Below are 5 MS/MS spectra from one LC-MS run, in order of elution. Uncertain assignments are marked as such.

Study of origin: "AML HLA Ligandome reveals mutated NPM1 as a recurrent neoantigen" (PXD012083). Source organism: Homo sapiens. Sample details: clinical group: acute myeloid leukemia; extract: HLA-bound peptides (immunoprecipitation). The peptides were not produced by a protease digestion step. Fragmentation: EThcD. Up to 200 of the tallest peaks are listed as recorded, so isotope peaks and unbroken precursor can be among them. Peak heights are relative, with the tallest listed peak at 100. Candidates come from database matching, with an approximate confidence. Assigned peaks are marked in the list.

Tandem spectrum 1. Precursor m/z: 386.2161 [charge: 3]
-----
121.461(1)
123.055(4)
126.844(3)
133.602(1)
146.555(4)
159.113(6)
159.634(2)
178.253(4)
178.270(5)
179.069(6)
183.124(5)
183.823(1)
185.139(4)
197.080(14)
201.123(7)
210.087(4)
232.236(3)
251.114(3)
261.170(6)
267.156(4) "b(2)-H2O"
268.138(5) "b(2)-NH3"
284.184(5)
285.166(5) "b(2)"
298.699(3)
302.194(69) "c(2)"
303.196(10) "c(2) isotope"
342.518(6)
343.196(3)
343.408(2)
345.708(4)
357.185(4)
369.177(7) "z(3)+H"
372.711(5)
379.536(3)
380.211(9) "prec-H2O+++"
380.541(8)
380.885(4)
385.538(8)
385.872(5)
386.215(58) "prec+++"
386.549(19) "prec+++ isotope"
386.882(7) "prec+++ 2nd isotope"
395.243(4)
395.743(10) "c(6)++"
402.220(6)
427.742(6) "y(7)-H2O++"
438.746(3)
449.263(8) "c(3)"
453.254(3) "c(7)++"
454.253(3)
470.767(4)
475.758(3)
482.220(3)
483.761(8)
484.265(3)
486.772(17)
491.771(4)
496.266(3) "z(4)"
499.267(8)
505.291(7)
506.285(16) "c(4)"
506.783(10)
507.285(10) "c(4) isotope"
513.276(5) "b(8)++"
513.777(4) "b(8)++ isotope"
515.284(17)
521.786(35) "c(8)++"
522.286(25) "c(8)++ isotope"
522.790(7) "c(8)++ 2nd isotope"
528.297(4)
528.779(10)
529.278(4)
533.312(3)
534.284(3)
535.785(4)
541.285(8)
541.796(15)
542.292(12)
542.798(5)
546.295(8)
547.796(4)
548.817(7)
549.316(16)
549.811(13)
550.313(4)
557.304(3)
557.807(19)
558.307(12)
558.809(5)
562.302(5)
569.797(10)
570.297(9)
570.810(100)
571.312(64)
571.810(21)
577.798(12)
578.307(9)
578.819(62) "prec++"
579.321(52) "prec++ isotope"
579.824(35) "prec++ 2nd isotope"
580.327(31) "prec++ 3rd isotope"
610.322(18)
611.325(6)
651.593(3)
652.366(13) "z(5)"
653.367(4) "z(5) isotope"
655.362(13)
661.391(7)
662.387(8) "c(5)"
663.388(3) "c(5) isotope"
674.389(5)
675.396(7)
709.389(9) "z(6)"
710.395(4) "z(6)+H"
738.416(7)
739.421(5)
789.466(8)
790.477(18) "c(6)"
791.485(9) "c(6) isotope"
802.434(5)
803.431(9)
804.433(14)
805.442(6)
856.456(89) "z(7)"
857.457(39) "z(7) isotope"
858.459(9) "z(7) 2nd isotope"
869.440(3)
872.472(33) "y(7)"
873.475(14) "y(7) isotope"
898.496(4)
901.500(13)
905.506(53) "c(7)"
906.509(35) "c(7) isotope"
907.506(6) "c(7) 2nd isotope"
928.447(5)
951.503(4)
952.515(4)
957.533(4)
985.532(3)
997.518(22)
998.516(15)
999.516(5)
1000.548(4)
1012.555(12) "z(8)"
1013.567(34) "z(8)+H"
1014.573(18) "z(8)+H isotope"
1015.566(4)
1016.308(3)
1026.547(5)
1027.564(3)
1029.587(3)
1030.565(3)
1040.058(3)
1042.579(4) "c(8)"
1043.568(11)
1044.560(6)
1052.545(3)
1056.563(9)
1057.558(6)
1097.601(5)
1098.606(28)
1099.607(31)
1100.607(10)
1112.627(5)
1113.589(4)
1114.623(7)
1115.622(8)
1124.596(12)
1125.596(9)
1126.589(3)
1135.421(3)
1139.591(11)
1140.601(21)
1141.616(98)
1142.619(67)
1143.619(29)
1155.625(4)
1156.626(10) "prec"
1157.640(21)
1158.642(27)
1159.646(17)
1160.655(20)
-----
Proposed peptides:
- QRFGRKDHL [99%]
Molecular formula: C50H81N19O13 | Precursor mass error: +0.3 ppm | Neutral mass: 1155.626 Da | Stretches of unproven order: none

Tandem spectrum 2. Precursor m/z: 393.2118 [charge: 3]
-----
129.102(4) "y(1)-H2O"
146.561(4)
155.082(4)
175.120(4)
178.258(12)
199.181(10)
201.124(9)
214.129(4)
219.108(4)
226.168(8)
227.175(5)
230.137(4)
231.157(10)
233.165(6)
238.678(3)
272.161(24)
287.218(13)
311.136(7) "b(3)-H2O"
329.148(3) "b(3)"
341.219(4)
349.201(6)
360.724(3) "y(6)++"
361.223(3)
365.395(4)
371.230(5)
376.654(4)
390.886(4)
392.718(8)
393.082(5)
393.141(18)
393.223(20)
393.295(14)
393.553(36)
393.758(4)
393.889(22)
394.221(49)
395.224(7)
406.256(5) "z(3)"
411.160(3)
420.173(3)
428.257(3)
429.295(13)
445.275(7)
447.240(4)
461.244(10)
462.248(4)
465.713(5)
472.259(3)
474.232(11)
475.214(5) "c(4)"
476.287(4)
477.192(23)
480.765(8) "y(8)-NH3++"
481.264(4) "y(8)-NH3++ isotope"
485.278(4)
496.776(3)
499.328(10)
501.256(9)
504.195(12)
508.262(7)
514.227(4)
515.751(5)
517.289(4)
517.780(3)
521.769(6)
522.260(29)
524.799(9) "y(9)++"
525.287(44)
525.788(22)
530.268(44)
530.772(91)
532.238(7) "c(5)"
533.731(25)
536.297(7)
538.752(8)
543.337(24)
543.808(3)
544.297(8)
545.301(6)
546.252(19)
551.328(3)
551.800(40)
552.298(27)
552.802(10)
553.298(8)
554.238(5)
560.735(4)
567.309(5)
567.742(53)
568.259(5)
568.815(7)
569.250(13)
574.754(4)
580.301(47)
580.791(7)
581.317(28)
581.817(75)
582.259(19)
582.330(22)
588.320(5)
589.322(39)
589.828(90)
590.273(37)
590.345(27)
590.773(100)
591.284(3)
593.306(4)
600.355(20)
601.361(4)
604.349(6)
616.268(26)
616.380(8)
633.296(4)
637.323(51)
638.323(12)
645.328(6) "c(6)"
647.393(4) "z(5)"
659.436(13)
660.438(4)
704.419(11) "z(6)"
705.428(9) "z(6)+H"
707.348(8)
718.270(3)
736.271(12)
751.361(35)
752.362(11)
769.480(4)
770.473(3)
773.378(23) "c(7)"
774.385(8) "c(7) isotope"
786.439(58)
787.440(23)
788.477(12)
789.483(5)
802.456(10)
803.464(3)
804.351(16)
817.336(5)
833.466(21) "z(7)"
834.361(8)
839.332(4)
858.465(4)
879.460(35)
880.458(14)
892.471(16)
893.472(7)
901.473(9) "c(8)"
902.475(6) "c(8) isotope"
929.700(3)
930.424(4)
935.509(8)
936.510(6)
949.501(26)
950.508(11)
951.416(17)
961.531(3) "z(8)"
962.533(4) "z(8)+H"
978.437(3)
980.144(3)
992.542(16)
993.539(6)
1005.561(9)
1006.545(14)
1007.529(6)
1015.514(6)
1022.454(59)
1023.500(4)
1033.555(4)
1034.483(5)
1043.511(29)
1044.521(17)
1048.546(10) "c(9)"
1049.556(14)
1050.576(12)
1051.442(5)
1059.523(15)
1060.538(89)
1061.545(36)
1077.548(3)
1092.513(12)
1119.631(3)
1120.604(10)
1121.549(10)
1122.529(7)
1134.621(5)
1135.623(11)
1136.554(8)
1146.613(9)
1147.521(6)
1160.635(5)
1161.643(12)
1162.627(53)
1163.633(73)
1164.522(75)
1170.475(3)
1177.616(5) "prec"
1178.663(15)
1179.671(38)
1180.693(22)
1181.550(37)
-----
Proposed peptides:
- EAQEGLQKFK [90%]
Molecular formula: C52H84N14O17 | Precursor mass error: -0.3 ppm | Protein: Vacuolar ATPase assembly protein VMA22 (VMA22, Q96NT0) | Neutral mass: 1176.614 Da | Stretches of unproven order: none

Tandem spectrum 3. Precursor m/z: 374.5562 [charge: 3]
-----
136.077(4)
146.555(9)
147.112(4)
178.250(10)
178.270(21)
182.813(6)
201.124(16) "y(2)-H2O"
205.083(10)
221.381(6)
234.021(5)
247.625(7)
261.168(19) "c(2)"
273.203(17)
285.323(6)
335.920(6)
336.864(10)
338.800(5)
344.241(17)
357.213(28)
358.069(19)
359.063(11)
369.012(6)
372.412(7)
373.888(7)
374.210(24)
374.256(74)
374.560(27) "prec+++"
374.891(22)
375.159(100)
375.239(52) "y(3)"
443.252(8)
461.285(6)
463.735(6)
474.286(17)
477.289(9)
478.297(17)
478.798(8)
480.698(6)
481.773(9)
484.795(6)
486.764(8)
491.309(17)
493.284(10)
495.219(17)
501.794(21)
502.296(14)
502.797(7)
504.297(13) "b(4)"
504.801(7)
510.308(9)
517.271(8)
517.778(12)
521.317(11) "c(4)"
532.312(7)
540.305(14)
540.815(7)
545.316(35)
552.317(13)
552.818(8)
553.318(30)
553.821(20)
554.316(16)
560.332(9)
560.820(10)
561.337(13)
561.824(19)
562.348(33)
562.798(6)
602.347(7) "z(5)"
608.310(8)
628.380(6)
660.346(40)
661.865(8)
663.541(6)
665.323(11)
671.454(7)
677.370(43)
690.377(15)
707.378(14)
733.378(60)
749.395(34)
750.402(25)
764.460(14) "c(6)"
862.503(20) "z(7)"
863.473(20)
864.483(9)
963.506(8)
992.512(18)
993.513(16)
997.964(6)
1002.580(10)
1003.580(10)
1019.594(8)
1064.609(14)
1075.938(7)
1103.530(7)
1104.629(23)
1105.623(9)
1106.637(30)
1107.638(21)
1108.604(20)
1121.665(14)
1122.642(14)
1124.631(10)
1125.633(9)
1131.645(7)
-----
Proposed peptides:
- SRLFRSRSL [55%]
- something else [45%]
Neutral mass: 1120.647 Da

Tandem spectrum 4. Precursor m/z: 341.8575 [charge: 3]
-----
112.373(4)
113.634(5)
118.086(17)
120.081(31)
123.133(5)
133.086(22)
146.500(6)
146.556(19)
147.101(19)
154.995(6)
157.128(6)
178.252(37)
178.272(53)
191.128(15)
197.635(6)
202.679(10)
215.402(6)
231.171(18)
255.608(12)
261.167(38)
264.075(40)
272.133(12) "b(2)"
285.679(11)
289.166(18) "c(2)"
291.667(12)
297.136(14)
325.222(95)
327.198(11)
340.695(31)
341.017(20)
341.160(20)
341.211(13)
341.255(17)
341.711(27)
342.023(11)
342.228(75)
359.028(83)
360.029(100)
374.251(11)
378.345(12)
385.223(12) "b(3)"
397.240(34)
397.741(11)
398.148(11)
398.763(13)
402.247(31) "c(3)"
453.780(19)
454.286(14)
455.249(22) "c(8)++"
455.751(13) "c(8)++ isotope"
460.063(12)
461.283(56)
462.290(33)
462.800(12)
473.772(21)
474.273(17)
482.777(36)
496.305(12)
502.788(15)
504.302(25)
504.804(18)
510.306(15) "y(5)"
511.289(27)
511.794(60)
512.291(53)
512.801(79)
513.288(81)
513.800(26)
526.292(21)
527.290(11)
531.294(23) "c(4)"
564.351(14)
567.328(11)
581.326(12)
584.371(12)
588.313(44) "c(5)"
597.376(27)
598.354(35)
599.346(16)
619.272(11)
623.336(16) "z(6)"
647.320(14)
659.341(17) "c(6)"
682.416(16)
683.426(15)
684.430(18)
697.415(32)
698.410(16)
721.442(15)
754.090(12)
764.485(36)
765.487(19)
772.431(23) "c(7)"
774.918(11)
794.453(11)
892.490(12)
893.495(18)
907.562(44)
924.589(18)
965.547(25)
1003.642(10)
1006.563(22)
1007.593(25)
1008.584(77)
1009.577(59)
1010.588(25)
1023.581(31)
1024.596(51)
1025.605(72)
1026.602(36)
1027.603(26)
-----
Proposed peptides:
- DRLEGAIHL [90%]
Molecular formula: C44H74N14O14 | Precursor mass error: -0.2 ppm | Protein: HAUS augmin-like complex subunit 4 (HAUS4, Q9H6D7) | Neutral mass: 1022.551 Da | Stretches of unproven order: D1-R2

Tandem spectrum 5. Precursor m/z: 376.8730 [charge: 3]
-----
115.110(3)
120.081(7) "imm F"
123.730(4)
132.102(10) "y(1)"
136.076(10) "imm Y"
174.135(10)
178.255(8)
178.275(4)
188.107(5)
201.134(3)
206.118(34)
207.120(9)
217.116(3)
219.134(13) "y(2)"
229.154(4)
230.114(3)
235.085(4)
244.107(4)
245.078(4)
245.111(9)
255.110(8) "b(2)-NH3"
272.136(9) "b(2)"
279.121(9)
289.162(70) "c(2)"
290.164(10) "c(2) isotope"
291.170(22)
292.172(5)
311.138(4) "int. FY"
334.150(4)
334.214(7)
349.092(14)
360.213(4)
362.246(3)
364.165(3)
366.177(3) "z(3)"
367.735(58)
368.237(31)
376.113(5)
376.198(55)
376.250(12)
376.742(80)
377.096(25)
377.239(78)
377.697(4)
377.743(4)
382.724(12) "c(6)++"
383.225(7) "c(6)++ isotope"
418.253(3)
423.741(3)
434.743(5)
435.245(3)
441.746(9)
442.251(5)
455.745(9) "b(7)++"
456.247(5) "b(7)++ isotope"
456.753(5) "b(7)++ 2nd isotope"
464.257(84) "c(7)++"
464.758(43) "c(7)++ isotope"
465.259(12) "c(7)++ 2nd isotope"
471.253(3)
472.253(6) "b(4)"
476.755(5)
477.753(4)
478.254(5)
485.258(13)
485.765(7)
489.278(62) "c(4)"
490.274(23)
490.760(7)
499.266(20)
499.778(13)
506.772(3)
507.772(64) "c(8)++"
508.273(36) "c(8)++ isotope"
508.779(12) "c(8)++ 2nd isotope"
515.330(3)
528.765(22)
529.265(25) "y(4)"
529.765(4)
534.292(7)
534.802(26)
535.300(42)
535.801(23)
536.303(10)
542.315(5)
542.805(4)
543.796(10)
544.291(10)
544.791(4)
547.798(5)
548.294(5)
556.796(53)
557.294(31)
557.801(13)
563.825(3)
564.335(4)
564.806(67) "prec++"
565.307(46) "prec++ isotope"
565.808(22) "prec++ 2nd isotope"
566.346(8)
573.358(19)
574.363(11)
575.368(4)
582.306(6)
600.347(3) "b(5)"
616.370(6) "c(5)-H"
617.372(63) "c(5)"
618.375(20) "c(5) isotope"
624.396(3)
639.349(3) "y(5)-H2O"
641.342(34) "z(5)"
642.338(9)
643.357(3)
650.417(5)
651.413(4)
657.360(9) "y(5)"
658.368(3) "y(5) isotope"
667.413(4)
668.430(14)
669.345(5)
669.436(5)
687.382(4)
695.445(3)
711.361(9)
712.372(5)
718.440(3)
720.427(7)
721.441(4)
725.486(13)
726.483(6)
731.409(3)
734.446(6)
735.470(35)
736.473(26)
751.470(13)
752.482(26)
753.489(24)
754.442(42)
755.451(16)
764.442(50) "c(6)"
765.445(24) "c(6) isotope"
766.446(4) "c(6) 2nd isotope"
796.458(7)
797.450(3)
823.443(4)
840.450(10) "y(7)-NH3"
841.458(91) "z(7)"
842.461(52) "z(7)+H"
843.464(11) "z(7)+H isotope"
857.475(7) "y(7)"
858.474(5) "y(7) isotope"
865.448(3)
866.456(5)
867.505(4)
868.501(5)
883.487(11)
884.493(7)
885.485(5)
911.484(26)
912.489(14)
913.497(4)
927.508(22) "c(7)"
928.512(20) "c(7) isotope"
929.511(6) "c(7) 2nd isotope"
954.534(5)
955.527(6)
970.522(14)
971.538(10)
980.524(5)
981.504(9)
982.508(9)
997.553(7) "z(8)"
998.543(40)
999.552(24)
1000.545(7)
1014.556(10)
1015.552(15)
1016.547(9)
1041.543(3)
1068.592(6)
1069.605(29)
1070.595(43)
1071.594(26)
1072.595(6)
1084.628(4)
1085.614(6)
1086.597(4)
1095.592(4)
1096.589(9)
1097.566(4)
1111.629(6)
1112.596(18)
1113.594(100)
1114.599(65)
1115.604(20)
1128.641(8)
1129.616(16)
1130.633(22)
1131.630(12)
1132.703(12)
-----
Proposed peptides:
- DRSLKFYSL [99%]
Molecular formula: C52H81N13O15 | Precursor mass error: -0.3 ppm | Protein: Pre-mRNA-processing factor 19 (PRPF19, Q9UMS4) | Neutral mass: 1127.597 Da | Stretches of unproven order: S3-L4